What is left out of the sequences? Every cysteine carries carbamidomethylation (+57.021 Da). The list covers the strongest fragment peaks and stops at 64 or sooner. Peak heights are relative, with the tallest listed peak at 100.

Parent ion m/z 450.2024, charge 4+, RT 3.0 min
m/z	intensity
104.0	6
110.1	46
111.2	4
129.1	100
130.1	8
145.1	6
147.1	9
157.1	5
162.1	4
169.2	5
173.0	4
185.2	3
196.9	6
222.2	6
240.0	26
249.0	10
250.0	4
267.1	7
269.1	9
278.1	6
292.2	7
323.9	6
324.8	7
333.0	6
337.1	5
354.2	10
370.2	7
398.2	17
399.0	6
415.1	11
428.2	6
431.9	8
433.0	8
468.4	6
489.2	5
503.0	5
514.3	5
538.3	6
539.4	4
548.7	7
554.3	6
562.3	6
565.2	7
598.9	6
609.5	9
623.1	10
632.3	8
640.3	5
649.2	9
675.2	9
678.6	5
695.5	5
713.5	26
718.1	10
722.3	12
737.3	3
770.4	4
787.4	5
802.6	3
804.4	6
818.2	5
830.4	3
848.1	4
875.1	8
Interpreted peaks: 147.1 is y1+, 278.1 is y2+, 415.1 is y3+, 675.2 is y5+, 722.3 is y12++, 562.3 is b10++, 129.1 is y1-H2O+, 398.2 is y3-NH3+, 240.0 is b2-H2O+, 337.1 is b3-H2O+, 104.0 is M immonium, 110.1 is H immonium
ID: EKPSNEHTAEMEHMK
Confidence in the match: very high, 99%
Modified residues: none; Chemical formula: C73H116N22O27S2; Monoisotopic mass: 1796.7822 Da; Precursor mass error: -0.9 ppm; Share of listed intensity explained: 43%; Bond coverage: 5 of 14; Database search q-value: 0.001; Neutral mass: 1796.780 Da

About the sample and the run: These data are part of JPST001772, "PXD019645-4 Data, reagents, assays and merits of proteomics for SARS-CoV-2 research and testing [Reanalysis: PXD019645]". The protein sample was treated with trypsin for digestion. Spectra were acquired on Orbitrap Fusion Lumos. Fragment masses are of low resolution, good to about 0.5 m/z.